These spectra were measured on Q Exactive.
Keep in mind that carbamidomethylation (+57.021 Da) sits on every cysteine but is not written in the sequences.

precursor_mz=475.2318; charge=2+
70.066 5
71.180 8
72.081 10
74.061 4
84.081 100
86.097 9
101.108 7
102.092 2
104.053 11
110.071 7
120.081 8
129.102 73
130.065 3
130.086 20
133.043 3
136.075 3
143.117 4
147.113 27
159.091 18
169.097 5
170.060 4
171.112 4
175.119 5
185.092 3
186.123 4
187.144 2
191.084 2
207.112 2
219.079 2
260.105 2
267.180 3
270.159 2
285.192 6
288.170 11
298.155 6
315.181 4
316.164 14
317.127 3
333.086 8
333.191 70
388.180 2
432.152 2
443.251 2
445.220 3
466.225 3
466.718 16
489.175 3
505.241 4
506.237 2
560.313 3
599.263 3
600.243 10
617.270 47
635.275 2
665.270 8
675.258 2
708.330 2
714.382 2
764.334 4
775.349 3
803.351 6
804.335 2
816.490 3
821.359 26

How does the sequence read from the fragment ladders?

The precursor has m/z 475.2318 and charge 2+, which gives a neutral mass of 948.449 Da.

In the y series, reading runs from the C-terminus and begins at water plus a proton (19.018):
y1 147.113: +128.095 = K
y2 333.191: +186.078 = W
y4 505.241: +172.050 = possibly D + G (order not shown)
y5 665.270: +160.029 = C(+57.02)
y6 764.334: +99.064 = V
y7 821.359: +57.025 = G
Delta mass, final y ion to intact peptide (MH+): 128.10 = K

b ladder from the N-terminus, baseline proton = 1.007:
b2 186.123: +185.116 = possibly G + K (order not shown)
b3 285.192: +99.069 = V
b4 445.220: +160.028 = C(+57.02)
b6 617.270: +172.050 = possibly D + G (order not shown)
b7 803.351: +186.081 = W
The gap from the last b ion to the whole peptide (MH+, less water) is 128.09, which corresponds to K

Result: KGVC{172.050}WK, incomplete where a mass is shown.

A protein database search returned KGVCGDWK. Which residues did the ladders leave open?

172.050: GD, 172.048 by calculation
Peptide mass: 948.449 Da (calculated).

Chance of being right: 0.99
Assignments: 72.081 = immonium V; 84.081 = immonium K-17; 101.108 = a1; 129.102 = y1-18; 130.086 = y1-17; 133.043 = immonium C(cam); 147.113 = y1; 159.091 = immonium W; 169.097 = b2-17; 186.123 = b2; 260.105 = internal-VC; 267.180 = b3-18; 285.192 = b3; 315.181 = y2-18; 316.164 = y2-17; 317.127 = internal-GVC; 333.086 = internal-CGD; 333.191 = y2; 432.152 = internal-VCGD; 445.220 = b4; 466.225 = precursor-18^2+; 466.718 = precursor-17^2+; 505.241 = y4; 506.237 = y4 isotope; 599.263 = b6-18; 600.243 = b6-17; 617.270 = b6; 665.270 = y5; 764.334 = y6; 775.349 = a7; 803.351 = b7; 804.335 = y7-17; 821.359 = y7